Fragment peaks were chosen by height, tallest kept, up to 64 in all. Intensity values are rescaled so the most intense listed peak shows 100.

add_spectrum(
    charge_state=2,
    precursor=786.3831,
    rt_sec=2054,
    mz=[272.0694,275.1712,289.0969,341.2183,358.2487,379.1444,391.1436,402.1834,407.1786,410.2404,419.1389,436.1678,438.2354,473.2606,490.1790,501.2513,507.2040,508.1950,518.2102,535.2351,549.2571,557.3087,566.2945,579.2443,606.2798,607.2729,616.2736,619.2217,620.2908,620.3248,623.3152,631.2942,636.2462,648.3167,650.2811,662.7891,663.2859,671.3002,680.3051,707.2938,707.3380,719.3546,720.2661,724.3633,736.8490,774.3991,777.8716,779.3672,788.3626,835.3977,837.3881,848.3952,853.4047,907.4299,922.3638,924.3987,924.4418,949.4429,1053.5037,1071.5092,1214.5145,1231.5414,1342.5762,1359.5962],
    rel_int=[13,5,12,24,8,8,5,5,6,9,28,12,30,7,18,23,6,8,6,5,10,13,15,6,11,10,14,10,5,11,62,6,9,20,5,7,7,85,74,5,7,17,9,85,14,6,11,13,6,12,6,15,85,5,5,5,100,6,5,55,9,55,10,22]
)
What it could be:
1. VIQC(+57.02)FAETGQYQK (confidence 99%)
Share of listed intensity explained: 78%
Matched peaks:
mz,ion
275.1712,y2
438.2354,y3
566.2945,y4
623.3152,y5
724.3633,y6
853.4047,y7
924.4418,y8
1071.5092,y9
1231.5414,y10
616.2736,y10(2+)
1359.5962,y11
680.3051,y11(2+)
736.8490,y12(2+)
341.2183,b3
501.2513,b4
648.3167,b5
719.3546,b6
848.3952,b7
949.4429,b8
707.3380,y6-NH3
835.3977,y7-H2O
1053.5037,y9-H2O
1214.5145,y10-NH3
607.2729,y10-H2O(2+)
1342.5762,y11-NH3
671.3002,y11-H2O(2+)
631.2942,b5-NH3
620.3248,a5
777.8716,parent-NH3(2+)
289.0969,int(QC(+57.02))
379.1444,int(C(+57.02)FA)
402.1834,int(IQC(+57.02))
436.1678,int(QC(+57.02)F)
507.2040,int(QC(+57.02)FA)

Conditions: Source species: Adineta vaga. Conditions of this sample: material: whole animal soluble protein extract. Protease for the digest: trypsin. For these measurements the instrument was timsTOF Pro.